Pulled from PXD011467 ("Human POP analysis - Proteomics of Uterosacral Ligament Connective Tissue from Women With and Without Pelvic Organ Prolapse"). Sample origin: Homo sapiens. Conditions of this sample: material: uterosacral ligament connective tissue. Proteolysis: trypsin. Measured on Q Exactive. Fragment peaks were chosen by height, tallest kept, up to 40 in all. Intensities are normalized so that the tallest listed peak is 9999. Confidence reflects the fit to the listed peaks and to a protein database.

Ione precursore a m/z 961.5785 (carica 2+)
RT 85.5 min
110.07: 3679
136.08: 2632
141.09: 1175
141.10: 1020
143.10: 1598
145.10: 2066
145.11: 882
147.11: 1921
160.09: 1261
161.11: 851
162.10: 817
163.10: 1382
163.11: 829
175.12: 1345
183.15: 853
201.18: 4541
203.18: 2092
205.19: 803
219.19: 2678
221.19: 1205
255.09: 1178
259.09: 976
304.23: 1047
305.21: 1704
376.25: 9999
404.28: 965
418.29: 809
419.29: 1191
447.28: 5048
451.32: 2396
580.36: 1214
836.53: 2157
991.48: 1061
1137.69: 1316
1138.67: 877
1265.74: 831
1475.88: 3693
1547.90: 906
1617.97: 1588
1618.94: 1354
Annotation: y1 +R (175.12), y8 (836.53), y11 +GML (1137.69), y12 +Q (1265.74), y14 +PL (1475.88), b1 +[iTRAQ8plex]-A (376.25), b2 +A (447.28), a2 (419.29)
Likeliest peptide: [iTRAQ8plex]-AAPLQGMLPGLLAPLR
Chance of being right: 85%
Precursor error: -3.4 ppm | Matched intensity: 35% | Cleavages seen: 6 of 15 | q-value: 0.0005 | Species: Homo sapiens | Precursor neutral mass: 1921.142 Da | Order taken from the database: P3-L4, G6-L8, P9-L15